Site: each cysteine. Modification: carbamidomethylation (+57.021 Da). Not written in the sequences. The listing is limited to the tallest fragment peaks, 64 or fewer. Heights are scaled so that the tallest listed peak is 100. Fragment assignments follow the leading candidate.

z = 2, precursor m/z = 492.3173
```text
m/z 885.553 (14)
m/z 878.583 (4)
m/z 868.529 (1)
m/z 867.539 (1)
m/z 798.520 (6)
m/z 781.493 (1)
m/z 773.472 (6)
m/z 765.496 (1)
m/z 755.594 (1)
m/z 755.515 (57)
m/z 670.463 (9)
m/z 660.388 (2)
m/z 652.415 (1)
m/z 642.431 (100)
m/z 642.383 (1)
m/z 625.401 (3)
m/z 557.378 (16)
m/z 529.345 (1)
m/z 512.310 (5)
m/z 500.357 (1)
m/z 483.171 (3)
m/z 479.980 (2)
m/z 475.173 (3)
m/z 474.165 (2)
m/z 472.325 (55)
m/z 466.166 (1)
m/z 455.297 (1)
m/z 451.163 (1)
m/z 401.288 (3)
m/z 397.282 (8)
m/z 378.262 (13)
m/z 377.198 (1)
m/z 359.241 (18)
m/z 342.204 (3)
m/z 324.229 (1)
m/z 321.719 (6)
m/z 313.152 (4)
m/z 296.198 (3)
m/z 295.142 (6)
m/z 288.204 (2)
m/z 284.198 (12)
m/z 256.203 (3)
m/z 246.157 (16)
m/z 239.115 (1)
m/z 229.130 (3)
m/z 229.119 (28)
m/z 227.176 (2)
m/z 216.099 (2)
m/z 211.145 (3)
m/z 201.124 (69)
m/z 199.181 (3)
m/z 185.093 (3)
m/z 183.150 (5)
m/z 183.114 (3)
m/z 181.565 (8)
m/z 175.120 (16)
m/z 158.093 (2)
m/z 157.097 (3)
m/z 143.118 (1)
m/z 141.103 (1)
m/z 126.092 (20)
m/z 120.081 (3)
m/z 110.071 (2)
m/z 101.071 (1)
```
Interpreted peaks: 126.092 K(ac)-17 immonium, 143.118 K(ac) immonium, 158.093 y1-17, 175.120 y1, 199.181 internal LI-28, 201.124 a2, 227.176 internal LI, 229.119 b2, 229.130 y2-17, 246.157 y2, 256.203 internal IK[Acetyl]-28, 284.198 internal IK[Acetyl], 321.719 y5^2, 342.204 b3, 359.241 y3, 378.262 y6^2, 397.282 internal LIK[Acetyl], 455.297 y4-17, 472.325 y4, 512.310 b4, 642.431 y5, 755.515 y6
Plausible peptides: {"DLIK[Acetyl]LLAR": "secure, 99%"}
Error: +2.6 ppm
Share of listed intensity explained: 76%
From protein: KRR1 small subunit processome component (KRR1, P25586)
Protein positions: 99-106
Species: Saccharomyces cerevisiae
Neutral mass: 982.620 Da

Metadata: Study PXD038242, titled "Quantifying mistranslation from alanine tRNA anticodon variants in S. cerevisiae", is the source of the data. The sample was sourced from Saccharomyces cerevisiae. Recorded for this sample: material: cells; medium: medium lacking leucine and uracil. Enzyme: trypsin. Tandem mass spectra were obtained on Orbitrap Eclipse by means of HCD fragmentation.